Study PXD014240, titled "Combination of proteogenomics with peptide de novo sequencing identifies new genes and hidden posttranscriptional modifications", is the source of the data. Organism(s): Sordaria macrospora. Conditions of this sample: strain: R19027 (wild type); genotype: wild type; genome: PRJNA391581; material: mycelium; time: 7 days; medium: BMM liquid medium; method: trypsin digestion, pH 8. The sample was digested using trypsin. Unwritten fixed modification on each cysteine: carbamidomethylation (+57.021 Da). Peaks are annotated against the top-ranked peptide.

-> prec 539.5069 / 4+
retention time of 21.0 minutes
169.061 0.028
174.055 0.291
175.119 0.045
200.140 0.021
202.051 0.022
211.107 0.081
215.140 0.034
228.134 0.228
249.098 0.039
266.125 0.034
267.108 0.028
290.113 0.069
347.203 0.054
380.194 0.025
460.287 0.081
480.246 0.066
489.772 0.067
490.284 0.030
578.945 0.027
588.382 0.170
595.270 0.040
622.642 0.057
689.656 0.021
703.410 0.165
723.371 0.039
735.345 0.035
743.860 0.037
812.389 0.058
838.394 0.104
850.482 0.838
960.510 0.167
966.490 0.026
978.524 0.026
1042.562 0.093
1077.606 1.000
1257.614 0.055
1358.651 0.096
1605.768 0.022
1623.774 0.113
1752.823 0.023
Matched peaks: 480.25 (y4) | 595.27 (y5) | 723.37 (y6) | 838.39 (y7) | 966.49 (y8) | 1257.61 (y11) | 1358.65 (y12) | 743.86 (y13++) | 1623.77 (y14) | 812.39 (y14++) | 1752.82 (y15) | 622.64 (y16+++) | 290.11 (b2) | 735.35 (y13-NH3++) | 1605.77 (y14-H2O)
Peptide: AW(diox)LEHQTSGFKDKDGFEK 90%
PTMs: dioxidation on W2
Calculated monoisotopic mass: 2154.0018 Da
Protein: Alpha-1,4 glucan phosphorylase (SMACR_09126, A0A8S8ZGG3)
Protein positions: 65-82
Protein's organism: Sordaria macrospora
Neutral mass: 2153.998 Da
Order not fixed by the main ion series: A1-W2, S8-F10, G15-K18